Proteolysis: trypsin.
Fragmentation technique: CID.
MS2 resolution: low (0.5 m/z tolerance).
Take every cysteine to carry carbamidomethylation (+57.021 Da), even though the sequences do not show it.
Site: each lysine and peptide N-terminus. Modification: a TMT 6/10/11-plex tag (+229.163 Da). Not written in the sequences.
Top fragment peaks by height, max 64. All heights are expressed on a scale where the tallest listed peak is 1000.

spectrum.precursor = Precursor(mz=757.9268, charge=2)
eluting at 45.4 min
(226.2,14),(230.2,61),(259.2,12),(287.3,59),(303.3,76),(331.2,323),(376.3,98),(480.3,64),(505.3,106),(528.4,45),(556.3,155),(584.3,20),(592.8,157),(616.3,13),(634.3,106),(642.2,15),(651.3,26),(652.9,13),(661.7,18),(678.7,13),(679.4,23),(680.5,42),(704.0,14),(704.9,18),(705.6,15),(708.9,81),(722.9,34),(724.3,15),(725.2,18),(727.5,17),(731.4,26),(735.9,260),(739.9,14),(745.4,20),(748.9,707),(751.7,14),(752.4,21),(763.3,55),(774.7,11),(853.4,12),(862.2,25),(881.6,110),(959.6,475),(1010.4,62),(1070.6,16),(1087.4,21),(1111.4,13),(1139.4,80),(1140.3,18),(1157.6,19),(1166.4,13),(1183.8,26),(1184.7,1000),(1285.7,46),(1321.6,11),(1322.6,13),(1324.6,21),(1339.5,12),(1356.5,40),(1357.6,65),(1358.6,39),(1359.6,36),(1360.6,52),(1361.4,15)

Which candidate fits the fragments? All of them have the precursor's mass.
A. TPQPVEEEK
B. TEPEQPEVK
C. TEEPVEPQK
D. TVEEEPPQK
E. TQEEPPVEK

A

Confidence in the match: 99%
Interpreted peaks: 376.3 (y1), 505.3 (y2), 634.3 (y3), 763.3 (y4), 959.6 (y6), 480.3 (y6++), 1184.7 (y8), 592.8 (y8++), 331.2 (b1), 556.3 (b3), 752.4 (b5), 881.6 (b6), 745.4 (y4-H2O), 303.3 (a1), 528.4 (a3), 748.9 (precursor-H2O++)